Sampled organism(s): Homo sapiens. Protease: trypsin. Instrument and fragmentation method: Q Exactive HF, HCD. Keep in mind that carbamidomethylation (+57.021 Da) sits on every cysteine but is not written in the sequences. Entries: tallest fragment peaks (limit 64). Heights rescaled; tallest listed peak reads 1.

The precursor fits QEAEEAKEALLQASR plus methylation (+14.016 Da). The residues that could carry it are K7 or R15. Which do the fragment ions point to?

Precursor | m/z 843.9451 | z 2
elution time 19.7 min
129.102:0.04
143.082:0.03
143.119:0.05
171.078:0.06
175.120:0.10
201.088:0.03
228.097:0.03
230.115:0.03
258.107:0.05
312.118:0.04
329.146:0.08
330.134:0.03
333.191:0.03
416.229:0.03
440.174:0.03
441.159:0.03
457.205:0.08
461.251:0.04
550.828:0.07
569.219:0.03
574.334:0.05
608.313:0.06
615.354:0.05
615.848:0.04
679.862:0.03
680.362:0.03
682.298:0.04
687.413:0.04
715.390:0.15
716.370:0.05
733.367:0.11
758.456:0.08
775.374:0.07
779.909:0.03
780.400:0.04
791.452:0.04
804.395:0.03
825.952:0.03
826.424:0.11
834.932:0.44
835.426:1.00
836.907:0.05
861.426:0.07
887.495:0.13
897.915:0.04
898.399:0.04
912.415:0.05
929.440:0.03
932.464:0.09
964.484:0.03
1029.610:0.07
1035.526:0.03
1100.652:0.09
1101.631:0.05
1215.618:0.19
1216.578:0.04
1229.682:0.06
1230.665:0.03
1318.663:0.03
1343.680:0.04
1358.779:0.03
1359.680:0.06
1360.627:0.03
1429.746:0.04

The peptide is QEAEEAK(me)EALLQASR, with the modification on K7. The ions y1+ at 175.120, y7+ at 758.456 and y8+ at 887.495 fit K7 and not R15.

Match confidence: 90%
Marked peaks:
prec-NH3++: 835.43
prec-H2O++: 834.93
y13++: 715.39
y8+: 887.50
y1+: 175.12
y10+: 1100.65
y7+: 758.46
b3+: 329.15
y9+: 1029.61
y10++: 550.83
y11+: 1229.68
b2+: 258.11
b8-NH3+: 912.42
y11++: 615.35
y5+: 574.33
y6+: 687.41
y4+: 461.25
b3-NH3+: 312.12
y13+: 1429.75
int. EA: 201.09
b4-H2O+: 440.17
y14++: 779.91
int. EAE: 330.13
a2+: 230.12
y12++ isotope: 680.36
y3+: 333.19
b4-NH3+: 441.16
y12++: 679.86
b5-H2O+: 569.22
b8+: 929.44